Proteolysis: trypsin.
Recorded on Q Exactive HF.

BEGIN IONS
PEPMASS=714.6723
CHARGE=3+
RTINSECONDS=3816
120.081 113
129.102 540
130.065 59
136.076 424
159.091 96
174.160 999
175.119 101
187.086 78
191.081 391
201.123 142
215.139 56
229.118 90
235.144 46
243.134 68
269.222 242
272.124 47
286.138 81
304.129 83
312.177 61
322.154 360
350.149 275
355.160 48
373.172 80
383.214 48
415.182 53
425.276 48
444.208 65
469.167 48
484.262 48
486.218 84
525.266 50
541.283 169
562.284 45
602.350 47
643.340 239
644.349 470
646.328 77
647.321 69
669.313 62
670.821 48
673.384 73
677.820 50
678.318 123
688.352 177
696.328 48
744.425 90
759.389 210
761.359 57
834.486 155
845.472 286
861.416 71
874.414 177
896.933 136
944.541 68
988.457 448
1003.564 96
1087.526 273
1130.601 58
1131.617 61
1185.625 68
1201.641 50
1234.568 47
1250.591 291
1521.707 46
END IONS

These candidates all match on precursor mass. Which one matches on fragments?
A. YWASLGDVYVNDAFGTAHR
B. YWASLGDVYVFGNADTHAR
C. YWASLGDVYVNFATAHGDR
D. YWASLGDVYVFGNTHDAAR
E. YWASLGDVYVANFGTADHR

It is A, YWASLGDVYVNDAFGTAHR. The number of matched b and y ions is 17 for A, 12 for B, 11 for C, 10 for D and 11 for E.

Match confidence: 0.99
Annotated peaks: y1 = 175.12 | y2 = 312.18 | y3 = 383.21 | y4 = 484.26 | y5 = 541.28 | y6 = 688.35 | y7 = 759.39 | y8 = 874.41 | y9 = 988.46 | y10 = 1087.53 | y11 = 1250.59 | y14 = 1521.71 | y14^2 = 761.36 | y16^2 = 861.42 | y17^2 = 896.93 | b2 = 350.15 | b6 = 678.32 | y9-NH3^2 = 486.22 | a2 = 322.15 | internal SL = 201.12 | internal GDV = 272.12 | internal LGD = 286.14 | internal SLGD = 373.17 | F immonium = 120.08 | Y immonium = 136.08 | W immonium = 159.09
Likely interfering peptide: DIADAVTAAGVEVAK [z=2] - b2 = 229.12 | b4 = 415.18 | y6 = 602.35 | y7 = 673.38 | y8 = 744.43 | y9 = 845.47 | y10 = 944.54 | y12 = 1130.60 | y13 = 1201.64